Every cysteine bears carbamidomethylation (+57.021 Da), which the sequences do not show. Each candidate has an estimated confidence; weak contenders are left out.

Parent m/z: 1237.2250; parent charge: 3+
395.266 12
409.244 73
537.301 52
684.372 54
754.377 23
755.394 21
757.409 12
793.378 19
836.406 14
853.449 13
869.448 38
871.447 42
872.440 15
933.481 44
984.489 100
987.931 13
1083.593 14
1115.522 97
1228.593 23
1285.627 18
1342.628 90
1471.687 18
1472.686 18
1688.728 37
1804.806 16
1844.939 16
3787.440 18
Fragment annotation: 409.244: y3 +YVK | 537.301: y4 +Q | 684.372: y5 +F | 755.394: y6 +A | 869.448: y7 +N | 984.489: y8 +D | 1115.522: y9 +M | 1228.593: y10 +L | 1285.627: y11 +G | 1342.628: y12 +G | 1471.687: y13 +E | 1688.728: y15 +GC | 757.409: b7 | 871.447: b8 +N | 1083.593: b10 +LV | 395.266: b4-H2O | 853.449: b8-H2O | 1472.686: y13 iso1
Best hit: LVSLSEQNLVDCSGAYGNNGCEGGLMDNAFQYVK
How sure: 0.90
Alternative assignments: n/a
PTMs: only the fixed ones; Molecular formula: C156H241N43O56S3; Calculated mass: 3708.6494 Da; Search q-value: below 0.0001; Species: Nezara viridula; Measured neutral mass: 3708.653 Da

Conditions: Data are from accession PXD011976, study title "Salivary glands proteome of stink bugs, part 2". The sample material stems from Nezara viridula. Recorded for this sample: material: salivary glands; sex and stage: mature female; extract: soluble protein extract, trypsin digest. Digest: trypsin. The peptides were measured on Q Exactive Plus.